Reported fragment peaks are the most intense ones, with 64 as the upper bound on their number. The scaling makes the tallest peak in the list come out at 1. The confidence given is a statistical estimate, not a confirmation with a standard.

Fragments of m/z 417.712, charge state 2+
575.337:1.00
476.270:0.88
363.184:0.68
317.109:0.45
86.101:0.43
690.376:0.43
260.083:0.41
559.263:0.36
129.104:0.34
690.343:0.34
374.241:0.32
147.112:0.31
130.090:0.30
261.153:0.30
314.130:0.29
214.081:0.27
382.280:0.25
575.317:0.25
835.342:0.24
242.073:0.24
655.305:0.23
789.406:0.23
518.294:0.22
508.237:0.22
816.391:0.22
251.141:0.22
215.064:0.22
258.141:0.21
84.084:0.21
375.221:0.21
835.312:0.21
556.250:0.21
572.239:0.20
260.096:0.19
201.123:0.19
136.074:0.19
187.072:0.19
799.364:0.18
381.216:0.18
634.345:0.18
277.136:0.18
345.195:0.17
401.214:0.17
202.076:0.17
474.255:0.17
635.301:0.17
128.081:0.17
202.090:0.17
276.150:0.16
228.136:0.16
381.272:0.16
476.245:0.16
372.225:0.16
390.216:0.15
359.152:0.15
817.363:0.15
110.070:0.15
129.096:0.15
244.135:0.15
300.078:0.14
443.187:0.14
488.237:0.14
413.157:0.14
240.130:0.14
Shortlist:
1) (cam)-SDVLSEK 80%
2) SD(cam)VLSEK 5%
Neutral mass: 833.409 Da
Explained peaks, assuming the first: 147.112: y1; 276.150: y2; 363.184: y3; 476.270: y4; 575.337: y5; 690.376: y6; 260.083: b2; 359.152: b3; 559.263: b5; 258.141: y2-H2O; 242.073: b2-H2O

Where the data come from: Conditions of this sample: organism: Helicobacter pylori. Digestion enzyme: trypsin.